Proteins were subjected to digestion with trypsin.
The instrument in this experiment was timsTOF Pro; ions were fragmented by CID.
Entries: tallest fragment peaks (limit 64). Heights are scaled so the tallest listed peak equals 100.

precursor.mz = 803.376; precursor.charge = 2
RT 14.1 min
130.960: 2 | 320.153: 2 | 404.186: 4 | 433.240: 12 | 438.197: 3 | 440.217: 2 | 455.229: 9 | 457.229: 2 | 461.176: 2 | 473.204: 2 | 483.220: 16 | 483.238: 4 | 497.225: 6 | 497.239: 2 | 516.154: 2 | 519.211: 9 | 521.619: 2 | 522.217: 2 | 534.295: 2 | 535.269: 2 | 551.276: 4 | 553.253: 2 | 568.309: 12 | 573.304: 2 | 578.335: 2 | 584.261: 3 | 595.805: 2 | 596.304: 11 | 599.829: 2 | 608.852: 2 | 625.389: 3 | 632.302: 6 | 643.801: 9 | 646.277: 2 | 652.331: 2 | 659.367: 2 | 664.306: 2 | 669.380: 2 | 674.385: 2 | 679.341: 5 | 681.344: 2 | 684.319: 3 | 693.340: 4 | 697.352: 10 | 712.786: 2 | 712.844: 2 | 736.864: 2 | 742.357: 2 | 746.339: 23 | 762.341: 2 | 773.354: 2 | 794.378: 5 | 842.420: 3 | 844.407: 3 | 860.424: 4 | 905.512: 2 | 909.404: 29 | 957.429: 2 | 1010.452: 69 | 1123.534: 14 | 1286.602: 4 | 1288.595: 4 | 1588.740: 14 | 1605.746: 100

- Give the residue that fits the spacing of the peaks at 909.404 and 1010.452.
  The two peaks differ by 101.048; this matches threonine (T), residue mass 101.048.

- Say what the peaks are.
  404.186 -> y4, 519.211 -> y5 +D, 632.302 -> y6 +L, 746.339 -> y7 +N, 909.404 -> y8 +Y, 1010.452 -> y9 +T, 1123.534 -> y10 +L, 1286.602 -> y11 +Y, 643.801 -> y11^2+, 693.340 -> y12^2+ +V, 483.220 -> b4, 596.304 -> b5 +L, 697.352 -> b6 +T, 860.424 -> b7 +Y, 712.844 -> y13-18^2+, 679.341 -> b6-18, 957.429 -> b8-17, 455.229 -> a4, 568.309 -> a5, 794.378 -> parent-18^2+, 1605.746 -> parent, 433.240 -> internal-GVYL

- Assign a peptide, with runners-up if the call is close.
  YGVYLTYNLDGGDR
ID confidence: 99%

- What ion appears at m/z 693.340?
  Peak m/z 693.340 -> y12^2+: the last 12 residues (VYLTYNLDGGDR), charge 2+.